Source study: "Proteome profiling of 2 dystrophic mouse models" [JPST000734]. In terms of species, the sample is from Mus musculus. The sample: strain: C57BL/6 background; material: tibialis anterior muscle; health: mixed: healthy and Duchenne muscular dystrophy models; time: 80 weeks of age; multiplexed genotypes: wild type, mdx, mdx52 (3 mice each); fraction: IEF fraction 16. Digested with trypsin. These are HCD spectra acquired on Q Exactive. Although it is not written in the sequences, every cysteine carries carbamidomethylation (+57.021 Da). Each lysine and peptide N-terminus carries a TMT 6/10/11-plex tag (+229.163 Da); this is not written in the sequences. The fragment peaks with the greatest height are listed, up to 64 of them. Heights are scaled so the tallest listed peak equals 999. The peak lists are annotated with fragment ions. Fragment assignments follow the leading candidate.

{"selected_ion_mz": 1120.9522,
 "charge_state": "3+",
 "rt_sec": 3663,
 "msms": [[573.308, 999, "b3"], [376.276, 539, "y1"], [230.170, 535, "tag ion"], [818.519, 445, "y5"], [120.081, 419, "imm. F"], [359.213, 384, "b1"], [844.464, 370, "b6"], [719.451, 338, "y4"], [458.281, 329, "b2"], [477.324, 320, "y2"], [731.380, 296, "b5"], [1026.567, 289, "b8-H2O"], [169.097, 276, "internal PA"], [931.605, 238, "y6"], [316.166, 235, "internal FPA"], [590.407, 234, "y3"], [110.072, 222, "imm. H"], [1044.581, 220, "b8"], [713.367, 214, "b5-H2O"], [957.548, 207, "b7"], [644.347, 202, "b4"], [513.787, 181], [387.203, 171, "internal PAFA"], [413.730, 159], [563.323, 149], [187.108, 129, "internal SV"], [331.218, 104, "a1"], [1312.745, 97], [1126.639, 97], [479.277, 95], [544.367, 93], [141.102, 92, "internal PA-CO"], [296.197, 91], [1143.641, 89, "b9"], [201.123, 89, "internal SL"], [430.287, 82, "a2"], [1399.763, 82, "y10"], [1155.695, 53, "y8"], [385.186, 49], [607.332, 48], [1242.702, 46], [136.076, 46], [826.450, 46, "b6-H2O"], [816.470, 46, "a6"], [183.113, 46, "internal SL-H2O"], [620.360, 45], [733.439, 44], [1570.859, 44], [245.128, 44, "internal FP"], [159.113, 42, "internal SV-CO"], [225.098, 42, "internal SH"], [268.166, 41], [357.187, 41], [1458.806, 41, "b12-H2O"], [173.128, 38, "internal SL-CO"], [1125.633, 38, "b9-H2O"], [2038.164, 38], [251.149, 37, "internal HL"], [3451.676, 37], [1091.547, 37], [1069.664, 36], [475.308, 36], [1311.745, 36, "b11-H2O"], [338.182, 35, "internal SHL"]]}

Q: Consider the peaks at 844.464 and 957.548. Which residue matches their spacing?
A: Taking the difference yields 113.084, in agreement with leucine or isoleucine (L/I), residue mass 113.084.

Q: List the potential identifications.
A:
  EVDASLLSVVSFPAFAVEDSHLVELTK (confidence 99%)